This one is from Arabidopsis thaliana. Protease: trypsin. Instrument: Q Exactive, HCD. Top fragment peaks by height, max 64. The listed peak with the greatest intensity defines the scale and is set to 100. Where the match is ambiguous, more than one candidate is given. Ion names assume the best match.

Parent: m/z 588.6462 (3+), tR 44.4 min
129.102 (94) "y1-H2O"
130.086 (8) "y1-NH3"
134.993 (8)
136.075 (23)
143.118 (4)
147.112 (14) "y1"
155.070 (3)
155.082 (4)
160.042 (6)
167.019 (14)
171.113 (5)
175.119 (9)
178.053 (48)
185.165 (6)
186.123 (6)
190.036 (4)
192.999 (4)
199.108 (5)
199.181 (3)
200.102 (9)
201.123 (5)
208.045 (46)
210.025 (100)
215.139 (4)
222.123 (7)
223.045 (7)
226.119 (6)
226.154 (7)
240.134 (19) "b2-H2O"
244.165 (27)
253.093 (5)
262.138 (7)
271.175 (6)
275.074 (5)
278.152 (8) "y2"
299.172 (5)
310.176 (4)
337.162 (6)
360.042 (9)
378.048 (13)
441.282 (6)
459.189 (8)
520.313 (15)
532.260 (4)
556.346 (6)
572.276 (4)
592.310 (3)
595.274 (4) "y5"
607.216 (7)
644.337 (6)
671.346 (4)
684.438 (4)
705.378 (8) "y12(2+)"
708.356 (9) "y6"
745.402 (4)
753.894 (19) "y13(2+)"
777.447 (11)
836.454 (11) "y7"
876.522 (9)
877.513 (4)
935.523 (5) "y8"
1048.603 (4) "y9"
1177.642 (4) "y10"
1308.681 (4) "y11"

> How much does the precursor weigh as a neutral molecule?
That works out to 1762.917 Da: (m/z − 1.00728) × 3.

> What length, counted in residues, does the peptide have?
15 residues in total.

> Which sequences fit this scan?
{"EKPTMELVKLTSEMK": "very strong, 99%"}
Looks chimeric with: AGAVVSGIPLYK (2+, m/z 587.85): 200.102 (b3) | 299.172 (b4) | 310.176 (y2) | 520.313 (y4) | 777.447 (y7)